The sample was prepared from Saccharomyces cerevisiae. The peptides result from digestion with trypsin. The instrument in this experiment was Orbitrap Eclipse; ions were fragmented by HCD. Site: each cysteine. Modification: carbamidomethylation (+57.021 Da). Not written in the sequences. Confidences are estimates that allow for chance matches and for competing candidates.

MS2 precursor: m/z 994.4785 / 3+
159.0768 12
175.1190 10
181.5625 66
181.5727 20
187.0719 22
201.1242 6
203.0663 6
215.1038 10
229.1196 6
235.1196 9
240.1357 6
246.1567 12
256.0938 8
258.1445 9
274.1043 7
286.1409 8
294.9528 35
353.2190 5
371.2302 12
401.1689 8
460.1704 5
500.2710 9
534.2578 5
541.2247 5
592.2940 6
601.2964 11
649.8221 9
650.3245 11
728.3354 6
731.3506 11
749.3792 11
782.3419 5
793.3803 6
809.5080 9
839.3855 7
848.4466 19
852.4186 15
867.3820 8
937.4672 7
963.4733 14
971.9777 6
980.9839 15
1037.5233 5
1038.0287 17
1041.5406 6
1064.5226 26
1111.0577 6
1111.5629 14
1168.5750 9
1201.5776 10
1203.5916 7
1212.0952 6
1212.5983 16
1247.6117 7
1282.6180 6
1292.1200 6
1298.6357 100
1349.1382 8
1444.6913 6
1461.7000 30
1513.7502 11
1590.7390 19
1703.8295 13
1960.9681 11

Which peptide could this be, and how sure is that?
- GEVDSASDFISK(+42.01)LEYPHTDVSSSLEAR (0.99)

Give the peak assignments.
y12: 1298.6357
y13: 1461.7000
y10: 1064.5226
b2: 187.0719
y14: 1590.7390
y8: 848.4466
y21++ iso1: 1212.5983
y17++: 980.9839
y15++: 852.4186
y9: 963.4733
y19++ iso1: 1111.5629
y15: 1703.8295
a2: 159.0768
internal ISK(+42.01): 371.2302
y2: 246.1567
y11++: 601.2964
y7: 749.3792
y12++ iso1: 650.3245
y13++: 731.3506
y17: 1960.9681
y11: 1201.5776
y1: 175.1190
internal VD: 215.1038
y12++: 649.8221
internal PH: 235.1196
internal SK(+42.01)LE: 500.2710
a3: 258.1445
y20++: 1168.5750
b3: 286.1409
internal DSA-H2O: 256.0938
b4: 401.1689
y22++: 1247.6117
internal DSA: 274.1043
y16++: 937.4672
y21-NH3++: 1203.5916
y21++: 1212.0952
internal IS: 201.1242
internal DS: 203.0663
y19++: 1111.0577
y17-H2O++: 971.9777
internal EV: 229.1196
y11-H2O++: 592.2940
y13-NH3: 1444.6913
y23-NH3++: 1282.6180
internal ISK(+42.01)-H2O: 353.2190
b6-H2O: 541.2247
y18++: 1037.5233

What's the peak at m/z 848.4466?
m/z 848.4466 = y8; the last 8 residues (VSSSLEAR), charge 1+.

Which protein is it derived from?
26S proteasome regulatory subunit RPN3 (RPN3, P40016), residues 245 to 271.

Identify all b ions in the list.
b2, b3 and b4.

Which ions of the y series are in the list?
y1, y2, y7, y8, y9, y10, y11, y12, y13, y14, y15, y16, y17, y18, y19, y20, y21 and y22.